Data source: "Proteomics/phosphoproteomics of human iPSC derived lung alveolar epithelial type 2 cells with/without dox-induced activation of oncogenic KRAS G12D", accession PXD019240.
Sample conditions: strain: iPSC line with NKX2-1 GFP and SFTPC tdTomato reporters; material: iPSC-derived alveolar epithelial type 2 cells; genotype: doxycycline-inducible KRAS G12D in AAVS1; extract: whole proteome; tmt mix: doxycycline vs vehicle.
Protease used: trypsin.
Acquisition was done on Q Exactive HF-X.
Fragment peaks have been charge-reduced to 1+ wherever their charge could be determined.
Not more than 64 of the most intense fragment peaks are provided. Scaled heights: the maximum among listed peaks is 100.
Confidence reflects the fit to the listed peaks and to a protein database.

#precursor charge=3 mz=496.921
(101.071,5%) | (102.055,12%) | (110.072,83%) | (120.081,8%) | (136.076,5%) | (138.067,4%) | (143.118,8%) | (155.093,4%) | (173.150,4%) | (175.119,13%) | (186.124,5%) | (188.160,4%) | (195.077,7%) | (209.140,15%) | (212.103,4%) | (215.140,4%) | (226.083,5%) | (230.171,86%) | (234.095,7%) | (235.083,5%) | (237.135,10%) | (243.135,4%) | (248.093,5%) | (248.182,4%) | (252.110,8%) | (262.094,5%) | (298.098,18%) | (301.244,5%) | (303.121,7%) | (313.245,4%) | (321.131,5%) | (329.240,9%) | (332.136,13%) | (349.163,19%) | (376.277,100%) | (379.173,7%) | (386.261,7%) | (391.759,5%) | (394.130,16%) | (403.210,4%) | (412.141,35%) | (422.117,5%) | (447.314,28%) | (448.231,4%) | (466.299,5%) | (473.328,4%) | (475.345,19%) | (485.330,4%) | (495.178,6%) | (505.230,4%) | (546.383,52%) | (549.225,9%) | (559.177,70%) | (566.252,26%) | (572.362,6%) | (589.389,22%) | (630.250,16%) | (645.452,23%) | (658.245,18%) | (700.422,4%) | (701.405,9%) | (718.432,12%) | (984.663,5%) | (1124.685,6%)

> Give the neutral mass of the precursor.
Evaluating 3 × (m/z − 1.00728) gives 1487.741 Da.

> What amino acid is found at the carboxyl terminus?
Lysine, i.e. K.

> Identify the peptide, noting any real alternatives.
HC(cam)NM(ox)VLENVK(tmt), very strong, 99%

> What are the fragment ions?
immonium E	102.055
immonium H	110.072
LE-CO internal	215.140
cleaved tag	230.171
LE internal	243.135
b2	298.098
y1	376.277
b3-H2O	394.130
b3	412.141
C(cam)NM(ox) internal	422.117
y2	475.345
b4-CH4SO	495.178
b4	559.177
y3-NH3	572.362
y3	589.389
a5	630.250
b5	658.245
y4-H2O	700.422
y4-NH3	701.405
y4	718.432

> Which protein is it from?
Small nuclear ribonucleoprotein Sm D2 (SNRPD2, P62316), residues 62 to 71.

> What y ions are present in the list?
y1, y2, y3 and y4.

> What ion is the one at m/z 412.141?
What appears at m/z 412.141 is b3, namely the first 3 residues (HCN), charge 1+.

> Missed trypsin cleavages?
No missed sites.